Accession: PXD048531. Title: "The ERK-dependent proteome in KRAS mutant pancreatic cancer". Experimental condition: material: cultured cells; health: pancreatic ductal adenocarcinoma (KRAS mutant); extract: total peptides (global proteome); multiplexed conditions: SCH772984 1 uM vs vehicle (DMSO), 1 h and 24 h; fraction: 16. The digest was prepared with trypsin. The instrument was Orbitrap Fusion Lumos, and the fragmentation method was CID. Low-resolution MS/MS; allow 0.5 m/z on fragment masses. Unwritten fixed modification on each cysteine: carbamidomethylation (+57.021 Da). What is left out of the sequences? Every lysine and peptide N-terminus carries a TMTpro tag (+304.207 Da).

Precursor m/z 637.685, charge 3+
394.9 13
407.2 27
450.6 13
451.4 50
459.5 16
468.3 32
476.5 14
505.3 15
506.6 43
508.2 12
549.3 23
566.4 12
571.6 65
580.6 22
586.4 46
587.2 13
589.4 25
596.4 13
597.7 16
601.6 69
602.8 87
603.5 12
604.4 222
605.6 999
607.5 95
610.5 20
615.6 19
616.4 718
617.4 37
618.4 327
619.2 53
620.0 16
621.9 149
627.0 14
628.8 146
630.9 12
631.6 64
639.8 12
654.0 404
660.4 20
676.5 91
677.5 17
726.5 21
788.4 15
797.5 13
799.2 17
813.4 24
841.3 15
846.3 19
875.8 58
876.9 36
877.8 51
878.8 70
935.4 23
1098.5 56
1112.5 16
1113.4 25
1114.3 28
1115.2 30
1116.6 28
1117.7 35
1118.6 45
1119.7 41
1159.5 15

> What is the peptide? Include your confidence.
{"GNIAQM[Oxidation]YHAPGK": 0.99}

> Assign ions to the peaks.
{"y(1)": 451.4, "y(3)": 605.6, "y(4)": 676.5, "y(5)": 813.4, "b(3)": 589.4, "b(6)": 935.4, "b(6)²⁺": 468.3, "b(7)": 1098.5, "b(8)²⁺": 618.4, "b(9)²⁺": 654.0, "y(4) isotope": 677.5}

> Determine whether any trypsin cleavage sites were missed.
Missed cleavages: none.

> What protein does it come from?
Periodic tryptophan protein 2 homolog (PWP2, Q15269), residues 116 to 127.